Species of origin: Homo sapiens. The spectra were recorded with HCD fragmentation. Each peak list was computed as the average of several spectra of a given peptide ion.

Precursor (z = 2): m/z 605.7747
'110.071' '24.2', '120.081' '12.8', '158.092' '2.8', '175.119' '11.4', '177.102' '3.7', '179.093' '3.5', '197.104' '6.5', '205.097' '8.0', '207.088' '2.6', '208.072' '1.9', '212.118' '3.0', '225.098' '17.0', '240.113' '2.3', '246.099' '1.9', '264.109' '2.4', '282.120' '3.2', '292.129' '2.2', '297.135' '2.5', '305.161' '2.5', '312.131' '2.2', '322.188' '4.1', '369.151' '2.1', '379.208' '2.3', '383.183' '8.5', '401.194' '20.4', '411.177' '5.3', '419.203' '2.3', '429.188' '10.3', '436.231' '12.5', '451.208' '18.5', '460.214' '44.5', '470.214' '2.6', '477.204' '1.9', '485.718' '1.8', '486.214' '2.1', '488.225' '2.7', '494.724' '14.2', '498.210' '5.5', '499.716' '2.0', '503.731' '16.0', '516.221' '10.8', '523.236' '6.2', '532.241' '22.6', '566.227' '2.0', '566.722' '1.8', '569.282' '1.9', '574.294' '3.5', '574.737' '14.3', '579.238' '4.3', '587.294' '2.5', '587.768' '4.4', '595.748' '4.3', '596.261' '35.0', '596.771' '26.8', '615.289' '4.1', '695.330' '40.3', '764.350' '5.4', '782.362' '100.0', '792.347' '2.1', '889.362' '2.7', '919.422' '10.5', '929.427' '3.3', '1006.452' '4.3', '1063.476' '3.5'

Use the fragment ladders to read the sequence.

The precursor appears at m/z 605.7747 with charge 2+; its neutral mass is 1209.535 Da.

y series from the C-terminal end, starting value H2O + H+ (19.018):
y1 175.119: +156.101 = R
y2 322.188: +147.069 = F
y3 379.208: +57.020 = G
y4 436.231: +57.023 = G
y(n) 596.261: +160.030 = a gap that fits C + G (order open)
y(n) 695.330: +99.069 = V
y(n) 782.362: +87.032 = S
y(n) 919.422: +137.060 = H
y(n) 1006.452: +87.030 = S
y(n) 1063.476: +57.024 = G
MH+ minus the last y ion: 147.07 = F

b-ion ladder, read starting at the N-terminus, from a single proton (1.007):
b2 205.097: +204.090 = a gap that fits F + G (order open)
b3 292.129: +87.032 = S
b4 429.188: +137.059 = H
b5 516.221: +87.033 = S
b6 615.289: +99.068 = V
b(n) 889.362: +274.073 = a gap, not read here
Delta (MH+ - H2O - last b): 303.17 = a gap that fits F + R (order open)

What the steps support is FGSHSV[160.030]GGFR; they leave the rest open.

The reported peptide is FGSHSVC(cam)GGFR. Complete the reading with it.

Gap 160.030 -> C(cam) (160.031)
The peptide's calculated mass is 1209.535 Da.

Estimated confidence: near certain
Interpreted peaks: imm H at 110.071; imm F at 120.081; y1-NH3 at 158.092; y1 at 175.119; a2 at 177.102; int(SH-CO) at 197.104; b2 at 205.097; int(SH-H2O) at 207.088; int(SH) at 225.098; int(GSH-H2O) at 264.109; int(GSH) at 282.120; b3 at 292.129; y2-NH3 at 305.161; int(SHS) at 312.131; y2 at 322.188; int(GSHS) at 369.151; y3 at 379.208; a4 at 401.194; b4-H2O at 411.177; y4-NH3 at 419.203; b4 at 429.188; y4 at 436.231; y8-H2O++ at 451.208; y8++ at 460.214; a5 at 488.225; y9-H2O++ at 494.724; b5-H2O at 498.210; y9++ at 503.731; b5 at 516.221; y10-H2O++ at 523.236; y10++ at 532.241; y5-NH3 at 579.238; a6 at 587.294; y5 at 596.261; p-H2O++ at 596.771; b6 at 615.289; y6 at 695.330; y7-H2O at 764.350; y7 at 782.362; b9 at 889.362; y8 at 919.422; y9 at 1006.452; y10 at 1063.476